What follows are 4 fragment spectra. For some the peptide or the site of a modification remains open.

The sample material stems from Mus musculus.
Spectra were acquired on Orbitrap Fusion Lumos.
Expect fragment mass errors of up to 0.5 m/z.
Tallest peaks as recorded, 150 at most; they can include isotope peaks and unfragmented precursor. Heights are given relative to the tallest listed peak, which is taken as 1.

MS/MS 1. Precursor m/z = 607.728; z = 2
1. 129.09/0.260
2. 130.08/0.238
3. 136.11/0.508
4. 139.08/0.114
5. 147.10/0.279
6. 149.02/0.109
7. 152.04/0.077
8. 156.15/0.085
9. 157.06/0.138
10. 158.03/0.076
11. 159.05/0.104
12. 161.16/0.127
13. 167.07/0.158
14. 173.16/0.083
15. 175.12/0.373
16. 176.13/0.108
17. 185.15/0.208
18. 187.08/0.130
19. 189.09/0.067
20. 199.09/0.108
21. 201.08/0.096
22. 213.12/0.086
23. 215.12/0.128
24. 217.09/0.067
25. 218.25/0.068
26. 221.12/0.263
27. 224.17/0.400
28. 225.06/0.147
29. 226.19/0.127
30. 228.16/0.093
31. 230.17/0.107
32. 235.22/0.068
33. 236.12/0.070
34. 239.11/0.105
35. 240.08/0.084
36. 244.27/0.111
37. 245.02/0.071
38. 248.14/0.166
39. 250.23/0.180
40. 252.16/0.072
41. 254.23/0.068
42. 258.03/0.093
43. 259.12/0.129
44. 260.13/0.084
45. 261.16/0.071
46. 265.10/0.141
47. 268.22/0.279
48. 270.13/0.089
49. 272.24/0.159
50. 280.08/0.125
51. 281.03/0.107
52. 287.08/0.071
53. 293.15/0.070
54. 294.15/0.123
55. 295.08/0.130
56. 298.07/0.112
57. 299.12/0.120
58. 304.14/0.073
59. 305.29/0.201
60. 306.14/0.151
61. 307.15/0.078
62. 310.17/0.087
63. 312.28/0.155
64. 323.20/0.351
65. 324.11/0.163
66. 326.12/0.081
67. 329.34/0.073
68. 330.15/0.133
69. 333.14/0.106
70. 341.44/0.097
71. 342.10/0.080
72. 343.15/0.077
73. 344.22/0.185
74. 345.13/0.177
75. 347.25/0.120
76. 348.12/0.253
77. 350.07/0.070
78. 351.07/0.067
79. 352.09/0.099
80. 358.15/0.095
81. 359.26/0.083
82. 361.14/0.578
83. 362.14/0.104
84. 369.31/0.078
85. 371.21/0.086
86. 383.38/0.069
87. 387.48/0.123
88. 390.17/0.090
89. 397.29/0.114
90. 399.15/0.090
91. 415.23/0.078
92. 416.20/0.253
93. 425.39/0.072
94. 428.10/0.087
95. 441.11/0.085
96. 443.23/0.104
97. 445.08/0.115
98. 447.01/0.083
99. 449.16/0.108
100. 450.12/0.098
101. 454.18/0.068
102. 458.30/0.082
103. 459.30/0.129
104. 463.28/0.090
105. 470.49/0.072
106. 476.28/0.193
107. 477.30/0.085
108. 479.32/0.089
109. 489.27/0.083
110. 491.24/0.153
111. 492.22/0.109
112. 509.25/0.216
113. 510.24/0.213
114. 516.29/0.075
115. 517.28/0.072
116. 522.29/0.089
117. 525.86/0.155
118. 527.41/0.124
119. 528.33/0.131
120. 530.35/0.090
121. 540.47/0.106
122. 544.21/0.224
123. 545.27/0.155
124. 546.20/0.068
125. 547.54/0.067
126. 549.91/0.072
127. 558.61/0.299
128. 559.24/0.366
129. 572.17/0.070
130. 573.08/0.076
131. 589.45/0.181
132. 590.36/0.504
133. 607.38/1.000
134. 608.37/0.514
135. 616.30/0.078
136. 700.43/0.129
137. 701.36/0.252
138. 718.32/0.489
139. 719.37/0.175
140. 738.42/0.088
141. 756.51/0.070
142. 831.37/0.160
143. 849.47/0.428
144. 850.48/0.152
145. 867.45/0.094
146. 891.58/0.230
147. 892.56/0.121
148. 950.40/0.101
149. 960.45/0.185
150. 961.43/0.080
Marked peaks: y3+ = 361.14, y5+ = 590.36, y6+ = 718.32, y7+ = 849.47, y1+ = 175.12, prec-H3PO4++ = 559.24, b3-H3PO4+ = 268.22, b3-H2O+ = 348.12, y4+ = 476.28, y6+ iso1 = 719.37, b2-H3PO4+ = 167.07, y7+ iso1 = 850.48, b2+ = 265.10, y3+ iso1 = 362.14, y8+ = 950.40, b4-H3PO4+ = 399.15, y2+ = 304.14
Peptide candidates:
* S[+79.9663]PTMQNDGER 95%
Protein match: Solute carrier organic anion transporter family member 1A4 (Slco1a4, Q9EP96)
Location: 657-666

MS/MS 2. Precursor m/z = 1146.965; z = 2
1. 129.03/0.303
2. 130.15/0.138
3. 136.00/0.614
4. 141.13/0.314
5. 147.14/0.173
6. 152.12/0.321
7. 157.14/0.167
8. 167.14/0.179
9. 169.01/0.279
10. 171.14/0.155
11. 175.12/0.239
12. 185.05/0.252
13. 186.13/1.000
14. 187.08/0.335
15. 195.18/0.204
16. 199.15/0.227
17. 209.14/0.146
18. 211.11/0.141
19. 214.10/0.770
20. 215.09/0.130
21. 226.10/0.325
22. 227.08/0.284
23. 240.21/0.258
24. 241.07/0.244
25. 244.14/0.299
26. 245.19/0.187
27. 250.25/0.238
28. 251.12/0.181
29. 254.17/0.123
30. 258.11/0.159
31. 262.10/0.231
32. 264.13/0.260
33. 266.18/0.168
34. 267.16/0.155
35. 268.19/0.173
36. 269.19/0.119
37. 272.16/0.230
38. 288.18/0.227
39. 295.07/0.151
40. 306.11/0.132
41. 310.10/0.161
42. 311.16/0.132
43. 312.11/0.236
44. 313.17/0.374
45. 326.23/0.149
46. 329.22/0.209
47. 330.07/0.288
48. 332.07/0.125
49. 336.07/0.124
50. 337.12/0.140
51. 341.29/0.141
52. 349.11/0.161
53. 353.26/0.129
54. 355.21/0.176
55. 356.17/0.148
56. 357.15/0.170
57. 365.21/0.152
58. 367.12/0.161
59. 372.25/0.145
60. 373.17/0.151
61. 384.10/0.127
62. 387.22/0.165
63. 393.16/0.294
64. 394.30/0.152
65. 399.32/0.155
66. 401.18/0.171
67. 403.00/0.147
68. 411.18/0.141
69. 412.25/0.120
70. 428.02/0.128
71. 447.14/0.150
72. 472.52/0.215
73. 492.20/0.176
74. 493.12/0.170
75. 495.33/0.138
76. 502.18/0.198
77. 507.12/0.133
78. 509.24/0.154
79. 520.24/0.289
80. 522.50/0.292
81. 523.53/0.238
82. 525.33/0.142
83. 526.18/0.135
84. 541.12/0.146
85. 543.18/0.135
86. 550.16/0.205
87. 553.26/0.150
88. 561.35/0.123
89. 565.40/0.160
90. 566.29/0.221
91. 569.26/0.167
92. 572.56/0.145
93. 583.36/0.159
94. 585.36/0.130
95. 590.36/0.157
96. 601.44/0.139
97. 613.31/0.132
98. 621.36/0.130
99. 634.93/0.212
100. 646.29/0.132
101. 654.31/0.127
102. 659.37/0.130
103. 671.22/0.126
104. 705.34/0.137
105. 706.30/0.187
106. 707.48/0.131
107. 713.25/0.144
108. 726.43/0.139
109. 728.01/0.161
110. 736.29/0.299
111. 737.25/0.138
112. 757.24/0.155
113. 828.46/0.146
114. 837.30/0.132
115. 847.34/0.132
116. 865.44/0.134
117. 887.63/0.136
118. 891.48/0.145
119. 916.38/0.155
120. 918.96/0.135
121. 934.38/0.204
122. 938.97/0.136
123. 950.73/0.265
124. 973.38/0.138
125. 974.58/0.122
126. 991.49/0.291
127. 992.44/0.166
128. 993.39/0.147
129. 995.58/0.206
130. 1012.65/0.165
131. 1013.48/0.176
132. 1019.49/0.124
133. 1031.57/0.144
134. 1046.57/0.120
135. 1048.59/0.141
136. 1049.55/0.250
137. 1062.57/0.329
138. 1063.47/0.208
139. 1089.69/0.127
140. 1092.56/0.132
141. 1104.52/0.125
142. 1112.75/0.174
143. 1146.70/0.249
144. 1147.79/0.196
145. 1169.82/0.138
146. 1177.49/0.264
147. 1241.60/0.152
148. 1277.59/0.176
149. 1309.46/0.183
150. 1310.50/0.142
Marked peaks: no ion series assigned
Peptide candidates: not identified

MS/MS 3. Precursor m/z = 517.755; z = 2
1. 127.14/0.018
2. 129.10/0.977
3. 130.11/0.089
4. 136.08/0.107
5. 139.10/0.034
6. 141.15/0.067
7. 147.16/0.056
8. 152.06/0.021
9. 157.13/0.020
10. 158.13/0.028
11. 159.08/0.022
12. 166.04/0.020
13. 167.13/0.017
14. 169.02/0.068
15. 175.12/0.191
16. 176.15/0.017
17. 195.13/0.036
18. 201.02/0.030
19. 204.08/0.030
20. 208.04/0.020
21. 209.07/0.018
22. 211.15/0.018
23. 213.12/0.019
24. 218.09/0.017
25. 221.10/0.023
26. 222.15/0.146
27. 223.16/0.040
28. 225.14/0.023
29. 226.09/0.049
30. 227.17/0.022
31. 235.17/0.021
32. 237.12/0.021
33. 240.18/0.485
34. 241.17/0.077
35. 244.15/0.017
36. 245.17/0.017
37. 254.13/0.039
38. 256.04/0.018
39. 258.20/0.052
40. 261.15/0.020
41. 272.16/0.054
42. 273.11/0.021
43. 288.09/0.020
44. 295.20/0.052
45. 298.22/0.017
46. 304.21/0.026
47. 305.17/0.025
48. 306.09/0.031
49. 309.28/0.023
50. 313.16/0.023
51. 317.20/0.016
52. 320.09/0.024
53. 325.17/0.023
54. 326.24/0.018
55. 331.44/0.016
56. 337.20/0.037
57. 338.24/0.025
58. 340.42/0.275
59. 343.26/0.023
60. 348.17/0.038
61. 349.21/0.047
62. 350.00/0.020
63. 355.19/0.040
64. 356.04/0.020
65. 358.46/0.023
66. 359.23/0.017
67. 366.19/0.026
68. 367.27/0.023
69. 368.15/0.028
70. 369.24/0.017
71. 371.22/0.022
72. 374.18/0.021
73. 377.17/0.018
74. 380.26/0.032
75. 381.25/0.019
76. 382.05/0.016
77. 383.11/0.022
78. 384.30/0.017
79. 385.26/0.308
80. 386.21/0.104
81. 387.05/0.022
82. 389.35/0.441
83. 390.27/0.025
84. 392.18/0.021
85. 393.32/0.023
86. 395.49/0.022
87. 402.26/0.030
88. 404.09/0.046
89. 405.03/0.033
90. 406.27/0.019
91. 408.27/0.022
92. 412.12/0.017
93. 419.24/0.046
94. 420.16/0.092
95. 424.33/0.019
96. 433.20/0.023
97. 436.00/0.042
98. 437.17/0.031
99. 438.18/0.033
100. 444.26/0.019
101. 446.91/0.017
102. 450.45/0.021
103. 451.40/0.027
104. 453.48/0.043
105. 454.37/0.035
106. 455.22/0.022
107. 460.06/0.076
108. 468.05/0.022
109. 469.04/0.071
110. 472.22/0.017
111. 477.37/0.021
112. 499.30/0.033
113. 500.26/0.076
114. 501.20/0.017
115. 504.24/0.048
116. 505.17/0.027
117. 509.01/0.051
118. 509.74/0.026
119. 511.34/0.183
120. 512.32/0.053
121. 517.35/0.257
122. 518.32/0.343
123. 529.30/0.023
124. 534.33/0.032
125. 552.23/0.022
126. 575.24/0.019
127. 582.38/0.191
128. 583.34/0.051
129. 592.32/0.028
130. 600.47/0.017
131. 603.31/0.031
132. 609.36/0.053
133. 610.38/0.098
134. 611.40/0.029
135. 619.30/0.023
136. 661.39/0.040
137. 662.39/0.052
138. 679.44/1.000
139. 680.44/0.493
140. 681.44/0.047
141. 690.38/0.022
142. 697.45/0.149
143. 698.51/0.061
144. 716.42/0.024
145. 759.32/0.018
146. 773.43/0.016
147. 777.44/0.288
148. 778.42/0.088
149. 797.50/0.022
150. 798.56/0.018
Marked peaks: y7-H3PO4+ = 679.44, b2-H2O+ = 240.18, y7++ = 389.35, y3+ = 385.26, y7+ = 777.44, y7-H3PO4++ = 340.42, y6-H3PO4+ = 582.38, y1+ = 175.12, y5-H3PO4+ = 511.34, y3+ iso1 = 386.21, y7+ iso1 = 778.42, y5+ = 609.36, y5-H3PO4+ iso1 = 512.32, b2+ = 258.20, y6-H3PO4+ iso1 = 583.34, b3+ = 355.19, b3-H2O+ = 337.20, b4-H2O+ = 408.27
Peptide candidates:
* EKPAGS[+79.9663]PIR 99%
Protein match: MAP kinase-activating death domain protein (Madd, Q80U28)
Location: 1261-1269

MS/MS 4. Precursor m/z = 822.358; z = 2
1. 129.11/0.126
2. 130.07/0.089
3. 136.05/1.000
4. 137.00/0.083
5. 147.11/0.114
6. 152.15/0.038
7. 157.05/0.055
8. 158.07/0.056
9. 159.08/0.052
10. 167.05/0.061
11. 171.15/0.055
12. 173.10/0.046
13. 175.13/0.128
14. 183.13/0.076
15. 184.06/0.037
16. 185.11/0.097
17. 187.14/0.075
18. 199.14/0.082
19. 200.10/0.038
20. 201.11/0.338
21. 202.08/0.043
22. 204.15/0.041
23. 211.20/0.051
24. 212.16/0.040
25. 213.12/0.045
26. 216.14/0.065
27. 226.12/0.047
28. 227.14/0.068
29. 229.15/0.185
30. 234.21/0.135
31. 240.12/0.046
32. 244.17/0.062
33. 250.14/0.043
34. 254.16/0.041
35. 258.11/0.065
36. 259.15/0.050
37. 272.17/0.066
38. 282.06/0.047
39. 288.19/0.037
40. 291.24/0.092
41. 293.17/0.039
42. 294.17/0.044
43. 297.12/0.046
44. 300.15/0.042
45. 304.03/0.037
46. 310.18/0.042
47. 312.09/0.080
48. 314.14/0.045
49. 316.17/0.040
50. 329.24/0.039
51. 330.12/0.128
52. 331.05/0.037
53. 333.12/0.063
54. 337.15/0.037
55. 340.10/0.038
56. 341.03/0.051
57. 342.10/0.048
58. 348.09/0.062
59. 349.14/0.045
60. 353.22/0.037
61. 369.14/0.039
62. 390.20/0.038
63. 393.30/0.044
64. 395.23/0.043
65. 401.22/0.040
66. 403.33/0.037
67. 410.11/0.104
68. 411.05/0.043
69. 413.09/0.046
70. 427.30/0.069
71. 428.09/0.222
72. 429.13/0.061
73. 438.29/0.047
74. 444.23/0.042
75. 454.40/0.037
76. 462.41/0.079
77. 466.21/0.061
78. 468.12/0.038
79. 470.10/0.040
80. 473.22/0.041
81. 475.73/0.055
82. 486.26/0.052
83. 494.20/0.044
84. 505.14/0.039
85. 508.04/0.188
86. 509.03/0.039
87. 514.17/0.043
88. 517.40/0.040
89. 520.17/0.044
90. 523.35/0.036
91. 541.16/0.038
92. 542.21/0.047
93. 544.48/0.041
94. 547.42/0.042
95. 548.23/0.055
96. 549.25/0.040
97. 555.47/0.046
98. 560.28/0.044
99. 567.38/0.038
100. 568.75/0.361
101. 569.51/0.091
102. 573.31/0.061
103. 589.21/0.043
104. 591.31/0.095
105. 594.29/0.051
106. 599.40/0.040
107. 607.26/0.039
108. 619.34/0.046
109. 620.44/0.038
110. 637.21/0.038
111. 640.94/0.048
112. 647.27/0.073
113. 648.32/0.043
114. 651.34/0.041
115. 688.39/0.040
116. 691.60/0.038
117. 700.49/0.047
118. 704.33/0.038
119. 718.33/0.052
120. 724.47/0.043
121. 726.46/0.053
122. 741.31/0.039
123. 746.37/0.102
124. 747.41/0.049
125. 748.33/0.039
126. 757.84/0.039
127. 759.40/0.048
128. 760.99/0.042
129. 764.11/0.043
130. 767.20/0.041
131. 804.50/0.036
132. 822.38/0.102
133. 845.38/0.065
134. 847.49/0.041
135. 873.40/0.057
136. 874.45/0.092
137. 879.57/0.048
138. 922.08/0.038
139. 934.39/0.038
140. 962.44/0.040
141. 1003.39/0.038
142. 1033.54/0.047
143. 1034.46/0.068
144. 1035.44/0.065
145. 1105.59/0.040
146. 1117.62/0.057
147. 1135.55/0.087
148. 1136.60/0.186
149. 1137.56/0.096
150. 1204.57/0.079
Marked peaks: a2+ = 201.11, b2+ = 229.15, y2+ = 234.21, y1-H2O+ = 129.11, y1+ = 147.11, y5+ = 591.31, y8-H3PO4+ = 874.45, y4+ = 462.41, y11-H3PO4+ = 1204.57, b2-H2O+ = 211.20, a4+ = 401.22, y9-H3PO4+ = 1003.39
Peptide candidates:
* DLLSNEDS[+79.9663]VEEVSK 90%
* DLLS[+79.9663]NEDSVEEVSK 5%
These differ only in where the modification sits.
Protein match: Sodium-dependent neutral amino acid transporter B(0)AT2 (Slc6a15, Q8BG16)
Location: 22-35